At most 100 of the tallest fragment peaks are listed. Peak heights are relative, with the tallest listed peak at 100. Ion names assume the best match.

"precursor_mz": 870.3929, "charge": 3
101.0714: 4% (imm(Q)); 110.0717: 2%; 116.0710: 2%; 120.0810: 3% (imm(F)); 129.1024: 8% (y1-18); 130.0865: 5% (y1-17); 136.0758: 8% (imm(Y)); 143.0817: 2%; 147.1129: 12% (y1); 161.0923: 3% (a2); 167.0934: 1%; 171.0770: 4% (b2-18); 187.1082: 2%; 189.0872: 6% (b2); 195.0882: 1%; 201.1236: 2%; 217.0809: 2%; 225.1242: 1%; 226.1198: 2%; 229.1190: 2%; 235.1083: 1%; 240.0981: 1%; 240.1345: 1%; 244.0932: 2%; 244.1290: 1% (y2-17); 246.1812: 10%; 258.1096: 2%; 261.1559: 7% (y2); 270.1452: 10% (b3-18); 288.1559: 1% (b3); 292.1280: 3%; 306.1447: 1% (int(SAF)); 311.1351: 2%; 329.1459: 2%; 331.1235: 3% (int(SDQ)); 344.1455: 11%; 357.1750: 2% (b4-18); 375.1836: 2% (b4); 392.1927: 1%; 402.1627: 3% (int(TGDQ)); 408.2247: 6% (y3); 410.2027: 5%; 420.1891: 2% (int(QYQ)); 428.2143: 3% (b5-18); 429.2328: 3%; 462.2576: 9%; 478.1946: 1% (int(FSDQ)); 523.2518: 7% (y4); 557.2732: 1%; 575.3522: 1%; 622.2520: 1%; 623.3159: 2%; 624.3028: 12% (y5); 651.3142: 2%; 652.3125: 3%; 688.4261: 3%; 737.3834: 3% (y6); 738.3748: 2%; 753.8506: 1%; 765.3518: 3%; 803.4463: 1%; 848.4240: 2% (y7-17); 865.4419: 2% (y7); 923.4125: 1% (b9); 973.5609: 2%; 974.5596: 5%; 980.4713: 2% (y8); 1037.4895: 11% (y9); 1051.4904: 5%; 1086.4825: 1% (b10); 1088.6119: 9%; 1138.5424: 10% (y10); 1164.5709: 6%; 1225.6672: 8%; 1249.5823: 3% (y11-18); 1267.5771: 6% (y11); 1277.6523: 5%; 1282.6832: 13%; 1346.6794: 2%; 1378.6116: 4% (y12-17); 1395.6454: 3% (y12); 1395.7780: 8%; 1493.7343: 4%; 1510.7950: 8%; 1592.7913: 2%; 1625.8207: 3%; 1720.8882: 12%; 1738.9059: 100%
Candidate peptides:
1. STVSAFSDQYQQETGDQLTDFNK 0.99
Theoretical neutral mass: 2608.1565 Da; Precursor mass error: +0.1 ppm; Measured neutral mass: 2608.157 Da

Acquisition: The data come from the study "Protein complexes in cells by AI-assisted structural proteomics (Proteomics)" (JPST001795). The origin of the sample is Bacillus subtilis subsp. subtilis str. 168. Sample conditions: strain: 168. Proteins were subjected to digestion with trypsin. Spectra from Q Exactive.